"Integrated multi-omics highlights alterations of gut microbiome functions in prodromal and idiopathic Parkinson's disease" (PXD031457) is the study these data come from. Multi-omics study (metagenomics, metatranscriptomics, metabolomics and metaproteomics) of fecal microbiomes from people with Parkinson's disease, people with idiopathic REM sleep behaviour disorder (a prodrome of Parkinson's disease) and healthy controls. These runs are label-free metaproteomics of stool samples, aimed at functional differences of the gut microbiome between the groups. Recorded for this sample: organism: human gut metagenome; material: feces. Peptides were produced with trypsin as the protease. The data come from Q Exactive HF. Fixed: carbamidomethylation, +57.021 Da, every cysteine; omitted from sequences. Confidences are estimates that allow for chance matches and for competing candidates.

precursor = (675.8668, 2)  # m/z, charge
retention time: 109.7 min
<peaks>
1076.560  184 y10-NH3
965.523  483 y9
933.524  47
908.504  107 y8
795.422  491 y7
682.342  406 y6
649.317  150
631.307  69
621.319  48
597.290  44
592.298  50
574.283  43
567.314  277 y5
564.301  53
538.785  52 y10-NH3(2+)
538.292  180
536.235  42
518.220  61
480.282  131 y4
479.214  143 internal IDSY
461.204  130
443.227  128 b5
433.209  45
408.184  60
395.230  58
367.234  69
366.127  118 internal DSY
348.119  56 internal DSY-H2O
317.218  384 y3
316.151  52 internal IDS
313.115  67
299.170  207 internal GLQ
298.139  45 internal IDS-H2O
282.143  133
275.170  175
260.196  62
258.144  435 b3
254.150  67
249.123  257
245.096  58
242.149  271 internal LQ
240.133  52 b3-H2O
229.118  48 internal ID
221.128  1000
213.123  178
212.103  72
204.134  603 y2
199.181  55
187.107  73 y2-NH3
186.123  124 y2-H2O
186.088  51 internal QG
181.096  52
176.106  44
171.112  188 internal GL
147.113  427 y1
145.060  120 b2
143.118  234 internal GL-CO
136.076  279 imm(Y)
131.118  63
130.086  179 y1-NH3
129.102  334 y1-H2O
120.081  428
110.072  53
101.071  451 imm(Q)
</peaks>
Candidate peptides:
* SGLQGIIDSYIGK, 99%
Modified residues: none | Calculated mass: 1349.7191 Da | Error: -0.0 ppm | Bonds covered: 11 of 12 | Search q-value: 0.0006 | Residues whose order the peaks leave open: S1-G2